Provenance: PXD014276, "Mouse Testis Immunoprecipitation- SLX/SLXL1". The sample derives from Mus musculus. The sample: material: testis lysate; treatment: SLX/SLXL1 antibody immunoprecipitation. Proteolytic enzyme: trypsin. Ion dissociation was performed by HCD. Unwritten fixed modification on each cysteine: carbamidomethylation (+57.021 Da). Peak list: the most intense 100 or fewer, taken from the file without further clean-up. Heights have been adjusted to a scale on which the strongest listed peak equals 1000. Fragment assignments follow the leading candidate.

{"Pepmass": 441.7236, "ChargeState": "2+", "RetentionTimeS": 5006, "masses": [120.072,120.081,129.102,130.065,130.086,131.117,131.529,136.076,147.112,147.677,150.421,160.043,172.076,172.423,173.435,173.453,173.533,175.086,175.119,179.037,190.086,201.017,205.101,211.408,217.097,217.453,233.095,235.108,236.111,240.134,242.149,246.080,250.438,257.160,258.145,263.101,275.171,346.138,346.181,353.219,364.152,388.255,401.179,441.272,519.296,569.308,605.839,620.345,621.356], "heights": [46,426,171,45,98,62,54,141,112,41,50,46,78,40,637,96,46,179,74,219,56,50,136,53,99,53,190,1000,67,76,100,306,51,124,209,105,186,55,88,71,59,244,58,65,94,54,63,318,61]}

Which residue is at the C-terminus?
Lysine (K)

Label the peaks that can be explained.
m/z 147.112: y1 +K
m/z 275.171: y2 +Q
m/z 388.255: y3 +L
m/z 519.296: y4 +M
m/z 620.345: y5 +T
m/z 263.101: b2 +DF
m/z 364.152: b3 +T
m/z 129.102: y1-H2O
m/z 130.086: y1-NH3
m/z 257.160: y2-H2O
m/z 258.145: y2-NH3
m/z 346.138: b3-H2O
m/z 235.108: a2
m/z 205.101: int TM-CO
m/z 233.095: int TM
m/z 242.149: int LQ
m/z 346.181: int TML
m/z 120.081: Imm-F
m/z 236.111: a2 isotope

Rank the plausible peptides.
DFTMLQK (99%)

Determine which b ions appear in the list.
b2 and b3.

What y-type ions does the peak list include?
y1, y2, y3, y4 and y5.

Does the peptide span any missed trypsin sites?
It has none.

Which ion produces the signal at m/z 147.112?
The m/z 147.112 peak is y1, meaning the last residue (K), charge 1+.